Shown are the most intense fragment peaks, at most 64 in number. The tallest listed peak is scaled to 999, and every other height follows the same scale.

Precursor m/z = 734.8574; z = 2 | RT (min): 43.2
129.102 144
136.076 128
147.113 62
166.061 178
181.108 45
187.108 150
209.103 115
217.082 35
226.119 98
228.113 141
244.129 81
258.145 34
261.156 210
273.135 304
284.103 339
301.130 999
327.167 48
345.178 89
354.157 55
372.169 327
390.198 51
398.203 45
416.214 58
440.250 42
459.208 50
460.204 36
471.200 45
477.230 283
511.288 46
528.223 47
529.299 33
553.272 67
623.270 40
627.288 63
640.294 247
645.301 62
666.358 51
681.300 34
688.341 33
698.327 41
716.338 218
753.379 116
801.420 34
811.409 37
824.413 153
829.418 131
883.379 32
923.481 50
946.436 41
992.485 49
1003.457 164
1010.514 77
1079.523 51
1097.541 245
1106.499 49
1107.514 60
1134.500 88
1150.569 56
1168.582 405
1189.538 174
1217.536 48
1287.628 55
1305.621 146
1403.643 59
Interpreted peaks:
- y1 +K, 147.113
- y2 +N, 261.156
- y3 +E, 390.198
- y4 +S, 477.230
- y5 +Y, 640.294
- y6 +L, 753.379
- y7 +A, 824.413
- y8 +V, 923.481
- y9 +S, 1010.514
- y10 +S, 1097.541
- y11 +A, 1168.582
- b2 +YH, 301.130
- b3 +A, 372.169
- b6 +SSV, 645.301
- b7 +A, 716.338
- b8 +L, 829.418
- b9 +Y, 992.485
- b10 +S, 1079.523
- y1-H2O, 129.102
- y2-NH3, 244.129
- y4-NH3, 460.204
- y5-NH3, 623.270
- y11-H2O, 1150.569
- y12-H2O, 1287.628
- b3-H2O, 354.157
- b5-H2O, 528.223
- b6-H2O, 627.288
- b7-H2O, 698.327
- b8-H2O, 811.409
- a2, 273.135
- a7, 688.341
- a8, 801.420
- internal HA-CO, 181.108
- internal SV, 187.108
- internal HA, 209.103
- internal SE, 217.082
- internal SVA, 258.145
- internal ASSV, 345.178
- Y immonium, 136.076
Peptide call: YHASSVALYSENK (99%)
Formula: C65H97N17O22
Calculated monoisotopic mass: 1467.6994 Da
Precursor error: +0.6 ppm

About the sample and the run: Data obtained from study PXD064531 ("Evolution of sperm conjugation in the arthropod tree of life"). Recorded for this sample: organism: Cuerna striata; material: spermatostyles (pooled from several males); extract: SDS-PAGE gel slice, in-gel tryptic digest; fraction: gel slice 3. The proteins had been digested by trypsin. Measurements were performed with Orbitrap Fusion Lumos as the instrument.